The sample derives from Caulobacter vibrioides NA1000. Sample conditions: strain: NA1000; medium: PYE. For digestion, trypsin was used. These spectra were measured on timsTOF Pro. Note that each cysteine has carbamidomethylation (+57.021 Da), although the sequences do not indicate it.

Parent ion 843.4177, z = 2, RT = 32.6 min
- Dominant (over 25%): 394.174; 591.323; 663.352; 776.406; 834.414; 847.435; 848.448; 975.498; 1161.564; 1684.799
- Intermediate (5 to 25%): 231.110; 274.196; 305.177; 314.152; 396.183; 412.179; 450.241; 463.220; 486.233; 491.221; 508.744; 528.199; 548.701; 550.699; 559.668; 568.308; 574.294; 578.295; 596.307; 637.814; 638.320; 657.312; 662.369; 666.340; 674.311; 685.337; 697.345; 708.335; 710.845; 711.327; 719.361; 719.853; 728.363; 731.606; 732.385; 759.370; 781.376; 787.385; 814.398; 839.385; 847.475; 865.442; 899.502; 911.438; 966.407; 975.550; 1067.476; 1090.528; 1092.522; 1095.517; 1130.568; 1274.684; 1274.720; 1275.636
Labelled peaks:
591.323	y5
662.369	y6 +A
776.406	y7 +N
847.435	y8 +A
975.498	y9 +Q
1090.528	y10 +D
1161.564	y11 +A
719.361	y13²⁺ +YL
412.179	b3 +FTY
596.307	b5 +LA
711.327	b6 +D
839.385	b7 +Q
1095.517	b10 +ANA
574.294	y5-NH3
759.370	y7-NH3
710.845	y13-NH3²⁺
231.110	b2-H2O
394.174	b3-H2O
578.295	b5-H2O
568.308	a5
834.414	precursor-H2O²⁺
463.220	internal YLAD
Potential peptides:
1) FTYLADQANAPYGVR [0.99]
Mods: none
Molecular formula: C77H112N20O23
Intensity explained: 49%
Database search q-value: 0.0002
Precursor neutral mass: 1684.821 Da
Termini: one end was not made by the enzyme